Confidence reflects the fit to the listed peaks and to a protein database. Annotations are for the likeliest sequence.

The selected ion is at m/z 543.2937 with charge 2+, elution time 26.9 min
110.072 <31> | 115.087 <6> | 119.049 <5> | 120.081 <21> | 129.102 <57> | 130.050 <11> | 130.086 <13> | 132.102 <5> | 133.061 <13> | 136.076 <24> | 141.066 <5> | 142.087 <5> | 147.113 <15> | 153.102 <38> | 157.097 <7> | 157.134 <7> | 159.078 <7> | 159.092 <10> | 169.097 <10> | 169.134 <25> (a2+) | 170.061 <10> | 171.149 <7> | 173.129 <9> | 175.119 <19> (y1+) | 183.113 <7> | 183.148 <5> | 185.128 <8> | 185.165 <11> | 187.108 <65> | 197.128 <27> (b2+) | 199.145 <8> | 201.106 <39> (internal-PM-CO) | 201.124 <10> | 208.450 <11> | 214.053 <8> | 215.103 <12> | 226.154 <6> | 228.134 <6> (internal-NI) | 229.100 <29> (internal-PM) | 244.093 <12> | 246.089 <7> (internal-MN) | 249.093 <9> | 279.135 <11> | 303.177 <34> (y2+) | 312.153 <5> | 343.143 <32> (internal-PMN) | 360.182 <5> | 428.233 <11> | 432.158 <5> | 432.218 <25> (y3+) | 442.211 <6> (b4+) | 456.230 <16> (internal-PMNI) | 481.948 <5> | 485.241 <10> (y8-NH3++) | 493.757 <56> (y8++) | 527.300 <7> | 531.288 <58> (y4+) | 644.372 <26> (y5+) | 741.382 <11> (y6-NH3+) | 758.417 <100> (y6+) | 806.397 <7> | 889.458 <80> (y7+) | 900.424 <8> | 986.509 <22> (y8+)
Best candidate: VPMNIVEQR
Reliability: 0.99
Modifications: none; Monoisotopic mass: 1084.5699 Da; Precursor mass error: +2.7 ppm; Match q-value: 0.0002; Observed mass: 1084.573 Da

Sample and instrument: The sample was digested using trypsin. Fragment spectra were generated by HCD and measured on Q Exactive.